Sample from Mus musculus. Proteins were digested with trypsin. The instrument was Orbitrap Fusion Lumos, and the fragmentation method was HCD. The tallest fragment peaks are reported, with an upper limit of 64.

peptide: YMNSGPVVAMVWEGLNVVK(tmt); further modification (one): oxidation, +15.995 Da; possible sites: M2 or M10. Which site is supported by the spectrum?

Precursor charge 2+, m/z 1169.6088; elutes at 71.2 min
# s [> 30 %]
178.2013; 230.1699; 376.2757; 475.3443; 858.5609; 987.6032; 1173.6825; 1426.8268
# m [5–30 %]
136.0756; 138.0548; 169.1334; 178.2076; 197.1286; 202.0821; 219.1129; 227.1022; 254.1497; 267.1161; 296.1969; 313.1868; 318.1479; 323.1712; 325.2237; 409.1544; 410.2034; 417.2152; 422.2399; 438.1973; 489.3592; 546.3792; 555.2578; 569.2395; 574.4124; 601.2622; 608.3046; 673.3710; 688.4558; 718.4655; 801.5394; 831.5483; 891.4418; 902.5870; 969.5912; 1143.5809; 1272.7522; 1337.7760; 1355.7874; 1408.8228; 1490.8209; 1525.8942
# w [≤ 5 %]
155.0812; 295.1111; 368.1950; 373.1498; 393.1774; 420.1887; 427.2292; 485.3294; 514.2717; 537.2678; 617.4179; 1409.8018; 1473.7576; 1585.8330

ion(s): b2 at 295.1111, b3 at 409.1544 and y11 at 1490.8209 | fits: M10 | does not fit: M2. M10 is the modified position, so the peptide reads YMNSGPVVAM(ox)VWEGLNVVK(tmt).

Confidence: confident
Peak identities: 376.28 -> y1, 858.56 -> y6, 1173.68 -> y8, 1426.83 -> y11-CH4SO, 230.17 -> whole tag, 987.60 -> y7, 475.34 -> y2, 688.46 -> y4, 1272.75 -> y9, 1355.79 -> y10-CH4SO, 574.41 -> y3, 169.13 -> PV-CO internal, 1525.89 -> y12-CH4SO, 801.54 -> y5, 197.13 -> PV internal, 267.12 -> a2, 136.08 -> imm(Y), 202.08 -> NS internal, 313.19 -> NVV internal, 318.15 -> VAM(ox) internal, 296.20 -> PVV internal, 1490.82 -> y11, 254.15 -> GPV internal, 969.59 -> y7-H2O, 409.15 -> b3, 417.22 -> VVAM(ox) internal, 155.08 -> GP internal, 295.11 -> b2, 373.15 -> WEG internal, 514.27 -> PVVAM(ox) internal